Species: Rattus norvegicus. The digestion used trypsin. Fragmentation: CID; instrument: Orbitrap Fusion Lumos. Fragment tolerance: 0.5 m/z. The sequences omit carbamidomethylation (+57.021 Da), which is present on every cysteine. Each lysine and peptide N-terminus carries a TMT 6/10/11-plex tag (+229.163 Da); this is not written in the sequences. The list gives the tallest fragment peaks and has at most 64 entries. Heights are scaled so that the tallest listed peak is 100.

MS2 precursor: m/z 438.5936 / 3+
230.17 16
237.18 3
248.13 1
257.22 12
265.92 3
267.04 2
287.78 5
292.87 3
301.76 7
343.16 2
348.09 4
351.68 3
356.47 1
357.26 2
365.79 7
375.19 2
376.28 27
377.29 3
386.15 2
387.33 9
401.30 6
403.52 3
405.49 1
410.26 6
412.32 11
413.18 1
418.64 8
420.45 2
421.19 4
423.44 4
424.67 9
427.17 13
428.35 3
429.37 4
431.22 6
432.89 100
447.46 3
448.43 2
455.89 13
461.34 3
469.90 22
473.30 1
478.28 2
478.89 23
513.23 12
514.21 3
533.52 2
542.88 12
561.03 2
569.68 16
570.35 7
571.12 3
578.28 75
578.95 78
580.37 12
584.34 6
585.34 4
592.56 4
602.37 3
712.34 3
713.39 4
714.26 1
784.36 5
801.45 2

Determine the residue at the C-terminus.
That is lysine (K).

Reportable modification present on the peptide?
Negative.

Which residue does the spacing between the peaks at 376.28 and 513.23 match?
The spacing of 136.95 matches histidine (H), whose residue mass is 137.06.

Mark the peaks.
y_1 (376.28) | y_2 (513.23) | y_2^2+ (257.22) | y_5^2+ (421.19) | b_3 (602.37) | b_4^2+ (365.79) | b_5 (801.45) | b_5^2+ (401.30) | b_6^2+ (469.90) | y_5-H2O^2+ (412.32) | precursor-H2O^3+ (432.89) | y_1 iso1 (377.29) | y_2 iso1 (514.21)

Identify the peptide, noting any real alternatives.
  SREQAHK | 95%

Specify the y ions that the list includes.
y1, y2 and y5.

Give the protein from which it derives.
NADPH--cytochrome P450 reductase (Por, P00388), residues 596 to 602.

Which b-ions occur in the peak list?
b3, b4, b5 and b6.

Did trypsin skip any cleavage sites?
Missed cleavage count: 1; located after R2.